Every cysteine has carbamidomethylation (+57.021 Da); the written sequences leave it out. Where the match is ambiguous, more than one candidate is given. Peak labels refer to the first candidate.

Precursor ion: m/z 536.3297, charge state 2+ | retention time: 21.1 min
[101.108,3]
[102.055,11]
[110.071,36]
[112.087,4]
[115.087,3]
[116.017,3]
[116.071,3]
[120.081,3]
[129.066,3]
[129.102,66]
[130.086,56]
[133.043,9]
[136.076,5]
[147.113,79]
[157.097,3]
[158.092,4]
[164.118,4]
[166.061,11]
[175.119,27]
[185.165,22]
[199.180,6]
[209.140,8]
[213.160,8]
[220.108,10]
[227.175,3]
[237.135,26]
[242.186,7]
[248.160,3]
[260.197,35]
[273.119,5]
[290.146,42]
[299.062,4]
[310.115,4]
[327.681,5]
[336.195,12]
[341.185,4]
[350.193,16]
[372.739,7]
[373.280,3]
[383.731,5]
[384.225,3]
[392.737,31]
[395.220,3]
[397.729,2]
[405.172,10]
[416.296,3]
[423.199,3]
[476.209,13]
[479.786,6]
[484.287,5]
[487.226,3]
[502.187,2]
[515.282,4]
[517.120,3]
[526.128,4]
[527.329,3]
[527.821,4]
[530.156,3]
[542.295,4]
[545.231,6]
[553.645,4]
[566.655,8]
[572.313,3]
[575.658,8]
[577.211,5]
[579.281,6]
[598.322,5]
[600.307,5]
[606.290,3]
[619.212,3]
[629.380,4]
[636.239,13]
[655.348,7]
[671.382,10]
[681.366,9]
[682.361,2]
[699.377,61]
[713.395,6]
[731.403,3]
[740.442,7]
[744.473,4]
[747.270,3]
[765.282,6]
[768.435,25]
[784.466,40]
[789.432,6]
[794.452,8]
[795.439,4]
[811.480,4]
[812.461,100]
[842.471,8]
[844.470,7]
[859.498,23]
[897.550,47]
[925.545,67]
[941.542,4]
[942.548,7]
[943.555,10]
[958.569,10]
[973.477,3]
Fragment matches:
- y1, 147.113
- y2, 260.197
- y3, 373.280
- y6, 744.473
- y6(2+), 372.739
- y7, 859.498
- y8, 958.569
- y8(2+), 479.786
- b2, 213.160
- b4, 484.287
- b6, 699.377
- b6(2+), 350.193
- b7, 812.461
- b8, 925.545
- y1-H2O, 129.102
- y1-NH3, 130.086
- y2-H2O, 242.186
- y7-NH3, 842.471
- y8-NH3, 941.542
- b6-H2O, 681.366
- b6-H2O(2+), 341.185
- b7-H2O, 794.452
- b7-NH3, 795.439
- b7-H2O(2+), 397.729
- a2, 185.165
- a6, 671.382
- a7, 784.466
- a8, 897.550
- precursor-H2O(2+), 527.329
- precursor-NH3(2+), 527.821
- internal LL-CO, 199.180
- internal LL, 227.175
- internal DRNT, 487.226
- imm K, 101.108
- imm R-NH3, 112.087
Top candidate: LVDRNTLLK [99%]
Elemental formula: C47H86N14O14
Monoisotopic mass: 1070.6448 Da
Error: +0.0 ppm
Explained intensity: 59%
From protein: Cysteine--tRNA ligase, cytoplasmic (CARS1, P49589)
Residues: 641-649
Protein's organism: Homo sapiens
Order not shown by the fragments: N5-T6

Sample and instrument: Species of origin: Homo sapiens. Sample details: material: right atrium biopsy; clinical group: mitral valve regurgitation; fraction: 10. The digesting enzyme was trypsin. Instrument used: Q Exactive. Fragmentation used: HCD.